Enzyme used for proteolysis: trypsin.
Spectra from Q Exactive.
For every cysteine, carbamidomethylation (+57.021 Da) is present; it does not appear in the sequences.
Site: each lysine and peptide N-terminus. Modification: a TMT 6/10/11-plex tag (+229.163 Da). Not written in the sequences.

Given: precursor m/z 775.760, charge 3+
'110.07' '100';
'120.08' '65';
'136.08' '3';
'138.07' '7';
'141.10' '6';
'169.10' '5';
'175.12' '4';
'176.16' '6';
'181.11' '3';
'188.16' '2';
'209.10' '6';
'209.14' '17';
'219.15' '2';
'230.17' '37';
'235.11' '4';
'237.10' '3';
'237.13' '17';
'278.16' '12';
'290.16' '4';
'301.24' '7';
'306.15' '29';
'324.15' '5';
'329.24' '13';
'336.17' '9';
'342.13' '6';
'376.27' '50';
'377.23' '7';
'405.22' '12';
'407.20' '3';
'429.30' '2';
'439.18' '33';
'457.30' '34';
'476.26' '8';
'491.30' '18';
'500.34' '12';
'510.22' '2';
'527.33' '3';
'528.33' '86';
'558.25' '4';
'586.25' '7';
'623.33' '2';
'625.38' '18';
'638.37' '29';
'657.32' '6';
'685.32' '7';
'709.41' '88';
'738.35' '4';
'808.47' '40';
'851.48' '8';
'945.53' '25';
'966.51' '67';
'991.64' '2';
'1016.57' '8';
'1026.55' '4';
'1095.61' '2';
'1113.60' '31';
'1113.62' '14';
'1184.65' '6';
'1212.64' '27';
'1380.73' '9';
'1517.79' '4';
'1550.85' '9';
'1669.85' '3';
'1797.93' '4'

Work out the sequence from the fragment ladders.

Taking the precursor at m/z 775.760 with its charge of 3+, we get a neutral mass of 2324.258 Da.

Series: y; read from: C-terminus; start: water plus a proton (19.018):
y1 376.27: +357.25 = K(+229.16)
y2 491.30: +115.03 = D
y3 638.37: +147.07 = F
y4 709.41: +71.04 = A
y5 808.47: +99.06 = V
y6 945.53: +137.06 = H
y7 1016.57: +71.04 = A
y8 1113.62: +97.05 = P
y ion 1797.93: +684.31 = an unresolved gap
Delta (MH+ - last y): 527.34 = an unresolved gap

We read the b series from the N-terminus, starting from a proton (1.007):
b1 329.24: +328.23 = V with the terminal +229.16
b2 457.30: +128.06 = Q
b3 528.33: +71.03 = A
b4 625.38: +97.05 = P
b6 851.48: +226.10 = a gap that could be E + P
b7 966.51: +115.03 = D
b9 1212.64: +246.13 = a gap that could be F + V
b11 1380.73: +168.09 = a gap that could be A + P
b12 1517.79: +137.06 = H

These singly charged ions give only part of the sequence: VQAP[226.10]D[246.13]PAHVAFDK.

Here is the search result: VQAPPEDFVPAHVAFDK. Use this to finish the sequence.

- PE: calculated 226.095, observed 226.10
- FV: calculated 246.137, observed 246.13
Whole peptide: calculated 2324.257 Da, measured 2324.258.

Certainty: secure, 99%
Interpreted peaks: 376.27 y1, 491.30 y2, 638.37 y3, 709.41 y4, 808.47 y5, 945.53 y6, 1016.57 y7, 1113.62 y8, 1797.93 y14, 329.24 b1, 457.30 b2, 528.33 b3, 625.38 b4, 851.48 b6, 966.51 b7, 1212.64 b9, 1380.73 b11, 1517.79 b12, 1095.61 y8-H2O, 301.24 a1, 429.30 a2, 500.34 a3, 1184.65 a9, 141.10 int AP-CO, 169.10 int AP, 181.11 int AH-CO, 209.10 int AH, 209.14 int HV-CO, 237.13 int HV, 306.15 int PAH, 324.15 int PPE, 342.13 int PED, 405.22 int VPAH, 439.18 int PPED, 476.26 int PAHVA, 586.25 int PPEDF, 623.33 int PAHVAF, 685.32 int PPEDFV, 110.07 H immonium, 120.08 F immonium, 230.17 tag ion